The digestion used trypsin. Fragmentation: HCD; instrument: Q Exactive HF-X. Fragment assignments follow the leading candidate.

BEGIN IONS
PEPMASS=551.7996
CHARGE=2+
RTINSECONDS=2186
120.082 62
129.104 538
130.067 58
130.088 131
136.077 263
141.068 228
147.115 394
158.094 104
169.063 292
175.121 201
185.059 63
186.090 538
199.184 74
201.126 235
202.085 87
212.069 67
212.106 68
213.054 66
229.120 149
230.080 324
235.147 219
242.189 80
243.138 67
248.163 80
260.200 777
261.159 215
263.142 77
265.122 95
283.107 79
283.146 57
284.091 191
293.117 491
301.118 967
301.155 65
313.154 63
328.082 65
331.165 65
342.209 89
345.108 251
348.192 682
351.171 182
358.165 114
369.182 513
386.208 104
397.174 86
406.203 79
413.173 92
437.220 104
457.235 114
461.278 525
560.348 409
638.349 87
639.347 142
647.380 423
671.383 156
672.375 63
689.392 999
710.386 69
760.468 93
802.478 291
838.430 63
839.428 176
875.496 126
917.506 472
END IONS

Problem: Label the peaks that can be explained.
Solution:
129.104	y1-H2O
130.088	y1-NH3
147.115	y1
158.094	a2
169.063	b2-NH3
186.090	b2
201.126	internal IS
202.085	internal SN
229.120	internal DL
243.138	internal LE
261.159	y2
283.107	b3-H2O
284.091	b3-NH3
301.118	b3
331.165	y3-NH3
342.209	internal LEV
348.192	y3
358.165	internal DLE
397.174	b4-NH3
457.235	internal DLEV
461.278	y4
560.348	y5
671.383	y6-H2O
689.392	y6
802.478	y7
917.506	y8

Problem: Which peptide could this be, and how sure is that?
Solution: ANDLEVISNK
Confidence: 99%
Runners-up: -
Probable second peptide in the scan: DNDISVNVTK, charge 2, m/z 552.79; its peaks: b2 230.080, y2 248.163, b3 345.108, y6 647.380, y7 760.468, y8 875.496